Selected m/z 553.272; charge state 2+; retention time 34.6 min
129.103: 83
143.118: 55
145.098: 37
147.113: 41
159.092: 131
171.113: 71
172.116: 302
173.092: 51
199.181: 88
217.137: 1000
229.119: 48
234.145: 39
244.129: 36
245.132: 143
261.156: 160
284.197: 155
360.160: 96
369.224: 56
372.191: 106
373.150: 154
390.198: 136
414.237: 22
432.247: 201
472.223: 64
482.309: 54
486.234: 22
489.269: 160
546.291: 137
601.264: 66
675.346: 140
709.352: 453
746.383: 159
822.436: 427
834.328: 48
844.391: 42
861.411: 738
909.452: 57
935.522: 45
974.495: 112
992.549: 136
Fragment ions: 217.137 is a2, 861.411 is y7, 261.156 is y2, 489.269 is y4, 746.383 is y6, 373.150 is N[Deamidated]AW internal, 245.132 is b2, 675.346 is y5, 390.198 is y3, 159.092 is Imm-W, 974.495 is y8, 372.191 is y3-H2O, 360.160 is b3, 129.103 is y1-H2O, 472.223 is N[Deamidated]AWV internal, 229.119 is IN[Deamidated] internal, 844.391 is y7-NH3, 147.113 is y1, 244.129 is y2-NH3, 486.234 is IN[Deamidated]AW internal
Suggested sequence: MIN[Deamidated]AWVENK
Reliability: 99%
Modified residues: deamidation on N3
Calculated mass: 1104.5274 Da
Share of listed intensity explained: 59%
Bond coverage: 8 of 8
Order taken from the database: none

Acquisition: Species of origin: Homo sapiens. Fragmentation | HCD.